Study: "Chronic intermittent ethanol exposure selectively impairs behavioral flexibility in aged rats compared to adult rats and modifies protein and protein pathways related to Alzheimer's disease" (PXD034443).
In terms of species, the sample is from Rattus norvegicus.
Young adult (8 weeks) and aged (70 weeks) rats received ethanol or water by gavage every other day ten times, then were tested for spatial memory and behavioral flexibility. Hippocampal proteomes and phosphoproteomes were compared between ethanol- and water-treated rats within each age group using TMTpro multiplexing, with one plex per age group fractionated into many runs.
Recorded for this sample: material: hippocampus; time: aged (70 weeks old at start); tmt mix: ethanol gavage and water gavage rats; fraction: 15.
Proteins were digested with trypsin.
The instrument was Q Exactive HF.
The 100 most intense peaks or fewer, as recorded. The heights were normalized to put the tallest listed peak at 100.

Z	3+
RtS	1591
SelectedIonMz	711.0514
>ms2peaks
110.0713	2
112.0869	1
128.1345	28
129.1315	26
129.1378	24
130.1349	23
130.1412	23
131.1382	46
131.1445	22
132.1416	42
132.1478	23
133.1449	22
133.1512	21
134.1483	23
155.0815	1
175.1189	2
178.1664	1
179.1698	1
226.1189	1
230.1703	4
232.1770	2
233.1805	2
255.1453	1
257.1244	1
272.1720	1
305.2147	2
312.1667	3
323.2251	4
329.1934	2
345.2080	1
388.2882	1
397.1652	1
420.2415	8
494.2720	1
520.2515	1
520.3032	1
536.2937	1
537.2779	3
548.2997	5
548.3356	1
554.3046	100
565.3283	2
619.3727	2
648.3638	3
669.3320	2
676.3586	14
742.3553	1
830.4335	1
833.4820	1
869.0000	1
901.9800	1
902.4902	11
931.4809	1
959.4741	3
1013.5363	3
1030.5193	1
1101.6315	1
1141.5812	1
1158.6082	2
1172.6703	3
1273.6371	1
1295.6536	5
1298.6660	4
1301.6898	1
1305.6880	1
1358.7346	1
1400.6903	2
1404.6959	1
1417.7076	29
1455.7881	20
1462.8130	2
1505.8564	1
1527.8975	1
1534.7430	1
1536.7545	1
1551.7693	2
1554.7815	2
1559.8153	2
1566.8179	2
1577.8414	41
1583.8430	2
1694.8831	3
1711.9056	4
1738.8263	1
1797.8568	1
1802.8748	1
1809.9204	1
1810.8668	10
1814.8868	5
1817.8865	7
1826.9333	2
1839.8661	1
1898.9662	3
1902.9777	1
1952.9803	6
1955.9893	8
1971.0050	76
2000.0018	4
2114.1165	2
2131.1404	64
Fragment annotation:
175.1189  y1 +R
272.1720  y2 +P
329.1934  y3 +G
554.3046  y5 +PQ
669.3320  y6 +D
1101.6315  y7 +K[TMTpro]
1172.6703  y8 +A
1358.7346  y10 +GE
1455.7881  y11 +P
1583.8430  y12 +Q
1711.9056  y13 +Q
420.2415  b1 +[TMTpro]-D
548.2997  b2 +Q
676.3586  b3 +Q
830.4335  b5 +PG
959.4741  b6 +E
1030.5193  b7 +A
1462.8130  b8 +K[TMTpro]
1577.8414  b9 +D
901.9800  b11²⁺ +PQ
255.1453  y2-NH3
312.1667  y3-NH3
537.2779  y5-NH3
1566.8179  y12-NH3
1694.8831  y13-NH3
520.3032  a2
648.3638  a3
931.4809  a6
2131.1404  precursor
155.0815  int. PG
226.1189  int. QP
257.1244  int. QQ
548.3356  int. K[TMTpro]D
619.3727  int. AK[TMTpro]D
902.4902  int. PGEAK[TMTpro]D
112.0869  R-NH3 immonium
305.2147  intact tag
128.1345  tag reporter
129.1315  tag reporter
129.1378  tag reporter
130.1349  tag reporter
130.1412  tag reporter
131.1382  tag reporter
131.1445  tag reporter
132.1416  tag reporter
132.1478  tag reporter
133.1449  tag reporter
133.1512  tag reporter
134.1483  tag reporter
Best candidate: [TMTpro]-DQQPGEAK[TMTpro]DPQGPR (high)
Formula: C78[13C]14H149N23[15N]4O30
Mass error: +0.4 ppm
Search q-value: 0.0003
Order taken from the database: P10-Q11